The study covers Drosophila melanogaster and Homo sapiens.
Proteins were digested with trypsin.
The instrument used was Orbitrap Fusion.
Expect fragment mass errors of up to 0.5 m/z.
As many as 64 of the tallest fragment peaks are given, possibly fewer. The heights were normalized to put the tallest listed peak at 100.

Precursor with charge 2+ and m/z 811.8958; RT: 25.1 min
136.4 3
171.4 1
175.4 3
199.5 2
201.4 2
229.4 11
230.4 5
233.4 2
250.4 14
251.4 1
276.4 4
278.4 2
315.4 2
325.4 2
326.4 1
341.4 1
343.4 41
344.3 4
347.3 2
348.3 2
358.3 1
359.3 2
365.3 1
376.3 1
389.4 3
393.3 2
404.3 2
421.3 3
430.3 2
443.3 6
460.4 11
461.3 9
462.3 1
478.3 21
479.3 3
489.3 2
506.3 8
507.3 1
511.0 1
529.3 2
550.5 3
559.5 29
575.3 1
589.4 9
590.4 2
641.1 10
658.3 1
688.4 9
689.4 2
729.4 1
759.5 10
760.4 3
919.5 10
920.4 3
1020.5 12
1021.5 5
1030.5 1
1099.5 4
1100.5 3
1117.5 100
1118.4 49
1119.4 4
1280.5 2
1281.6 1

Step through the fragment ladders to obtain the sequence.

The 2+ precursor ion, m/z 811.8958, has neutral mass 1621.777 Da.

Reading the y ions from the C-terminus, with water plus a proton (19.018) as the start:
y1 175.4: +156.4 = R
y2 276.4: +101.0 = T
y3 389.4: +113.0 = L/I
y5 589.4: +200.0 = a gap consistent with A + E, or L/I + S, or T + V
y6 688.4: +99.0 = V
y7 759.5: +71.1 = A
y8 919.5: +160.0 = C(+57.02)
y9 1020.5: +101.0 = T
y10 1117.5: +97.0 = P
y11 1280.5: +163.0 = Y
From the end of the y ladder to the whole peptide (MH+): 342.3 = a gap consistent with R + W

From the N-terminus, the b series, with one proton (1.007) as its origin:
b2 229.4: +228.4 = a gap consistent with D + L/I, or E + V, or M + P, or N + N
b3 343.4: +114.0 = N
b4 506.3: +162.9 = Y

Combined: [228.4 Da]NYPTC[Carbamidomethyl]AV[200.0 Da]LTR. These steps give only the mass of each gap. Read L as L or I.

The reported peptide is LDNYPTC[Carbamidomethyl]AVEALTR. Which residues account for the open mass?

- LD: calculated 228.111, observed 228.4
- EA: calculated 200.080, observed 200.0
The whole peptide comes to 1621.777 Da, against 1621.777 measured.

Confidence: 0.99
Peak identities: 136.4 -> imm Y, 175.4 -> y1, 229.4 -> b2, 276.4 -> y2, 315.4 -> a3, 343.4 -> b3, 389.4 -> y3, 443.3 -> y4-NH3, 460.4 -> y4 or y8(2+), 478.3 -> a4, 506.3 -> b4, 507.3 -> b4 M+1, 559.5 -> y10(2+), 589.4 -> y5, 590.4 -> y5 M+1, 641.1 -> y11(2+), 688.4 -> y6, 689.4 -> y6 M+1, 759.5 -> y7, 760.4 -> y7 M+1, 919.5 -> y8, 920.4 -> y8 M+1, 1020.5 -> y9, 1021.5 -> y9 M+1, 1099.5 -> y10-H2O, 1117.5 -> y10, 1118.4 -> y10 M+1, 1280.5 -> y11, 1281.6 -> y11 M+1